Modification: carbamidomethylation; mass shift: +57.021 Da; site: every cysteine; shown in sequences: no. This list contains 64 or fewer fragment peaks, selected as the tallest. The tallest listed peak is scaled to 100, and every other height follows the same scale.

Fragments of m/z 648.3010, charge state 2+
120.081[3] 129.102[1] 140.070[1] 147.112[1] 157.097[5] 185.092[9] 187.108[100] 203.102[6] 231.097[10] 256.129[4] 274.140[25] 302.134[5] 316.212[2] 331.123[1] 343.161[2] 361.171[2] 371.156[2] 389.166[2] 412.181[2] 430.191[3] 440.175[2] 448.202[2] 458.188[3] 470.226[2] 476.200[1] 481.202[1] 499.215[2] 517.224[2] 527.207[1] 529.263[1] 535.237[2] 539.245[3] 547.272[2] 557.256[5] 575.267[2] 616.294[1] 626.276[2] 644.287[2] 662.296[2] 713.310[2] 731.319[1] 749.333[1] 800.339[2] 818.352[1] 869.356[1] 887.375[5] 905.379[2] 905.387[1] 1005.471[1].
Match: TEASSVSSSSVSPA
Certainty: near certain
PTMs: none
Theoretical neutral mass: 1294.5889 Da
Mass error: -1.1 ppm
Share of listed intensity explained: 80%
Bond coverage: 9 of 13
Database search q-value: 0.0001
Species: Danio rerio
Annotation: 157.097: internal SP-CO; 185.092: internal SP; 187.108: y2; 203.102: a2; 231.097: b2; 256.129: y3-H2O; 274.140: y3; 302.134: b3; 361.171: a4; 371.156: b4-H2O; 389.166: b4; 448.202: a5; 458.188: b5-H2O; 476.200: b5; 529.263: y6-H2O; 547.272: y6; 557.256: b6-H2O; 575.267: b6; 616.294: y7-H2O; 644.287: b7-H2O; 662.296: b7; 731.319: b8-H2O; 749.333: b8; 818.352: b9-H2O; 905.387: b10-H2O

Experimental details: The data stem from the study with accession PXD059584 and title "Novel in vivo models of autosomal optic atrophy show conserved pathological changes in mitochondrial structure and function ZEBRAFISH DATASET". The sample was sourced from Danio rerio. Sample conditions: material: larval heads. Protease: trypsin. Note that the instrument was Q Exactive. Fragment m/z values are singly charged equivalents where a charge could be assigned, and as recorded otherwise.